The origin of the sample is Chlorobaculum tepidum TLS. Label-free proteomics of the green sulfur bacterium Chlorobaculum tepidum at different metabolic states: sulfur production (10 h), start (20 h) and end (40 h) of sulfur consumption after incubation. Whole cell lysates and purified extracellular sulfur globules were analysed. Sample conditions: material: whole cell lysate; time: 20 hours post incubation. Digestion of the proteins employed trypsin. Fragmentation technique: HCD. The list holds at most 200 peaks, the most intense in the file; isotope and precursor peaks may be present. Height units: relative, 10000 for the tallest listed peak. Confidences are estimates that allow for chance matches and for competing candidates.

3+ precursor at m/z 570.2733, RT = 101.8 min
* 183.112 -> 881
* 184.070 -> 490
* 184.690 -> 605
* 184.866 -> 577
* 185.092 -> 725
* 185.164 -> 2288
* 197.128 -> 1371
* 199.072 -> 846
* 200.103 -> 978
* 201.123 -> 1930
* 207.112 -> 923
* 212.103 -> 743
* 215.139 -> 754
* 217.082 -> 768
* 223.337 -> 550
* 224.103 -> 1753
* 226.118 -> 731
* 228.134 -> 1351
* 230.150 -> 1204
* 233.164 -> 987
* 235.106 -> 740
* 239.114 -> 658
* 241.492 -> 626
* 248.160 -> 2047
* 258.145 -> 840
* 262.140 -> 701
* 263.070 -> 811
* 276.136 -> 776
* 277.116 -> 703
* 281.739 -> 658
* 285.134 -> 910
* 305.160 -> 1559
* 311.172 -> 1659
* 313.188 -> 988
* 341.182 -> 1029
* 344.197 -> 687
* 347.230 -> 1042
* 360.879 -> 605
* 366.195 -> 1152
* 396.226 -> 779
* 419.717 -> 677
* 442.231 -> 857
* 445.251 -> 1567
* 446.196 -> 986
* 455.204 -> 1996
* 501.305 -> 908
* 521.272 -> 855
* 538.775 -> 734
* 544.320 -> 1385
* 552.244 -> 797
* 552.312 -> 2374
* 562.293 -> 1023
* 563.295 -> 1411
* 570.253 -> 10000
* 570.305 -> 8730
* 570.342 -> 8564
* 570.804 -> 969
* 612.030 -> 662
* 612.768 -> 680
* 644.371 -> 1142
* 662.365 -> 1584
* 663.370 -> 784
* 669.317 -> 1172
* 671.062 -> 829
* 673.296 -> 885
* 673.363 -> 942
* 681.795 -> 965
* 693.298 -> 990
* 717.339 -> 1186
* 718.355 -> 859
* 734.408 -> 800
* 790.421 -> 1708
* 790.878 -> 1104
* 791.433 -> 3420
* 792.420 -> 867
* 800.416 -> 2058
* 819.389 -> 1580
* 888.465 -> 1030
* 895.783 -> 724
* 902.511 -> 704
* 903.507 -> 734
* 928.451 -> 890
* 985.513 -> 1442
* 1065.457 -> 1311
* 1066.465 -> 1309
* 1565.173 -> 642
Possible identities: {"AGSGVLTLGDPDSPGVTK, carrying a calcium ion in place of two protons (+37.947 Da) at an undetermined site": 0.40, "another sequence or form": 0.60}
Peak annotations: 230.150 y2-H2O+; 248.160 y2+; 347.230 y3+; 501.305 y5+; 669.317 y13++; 790.878 y16++; 800.416 y8+; 819.389 y17++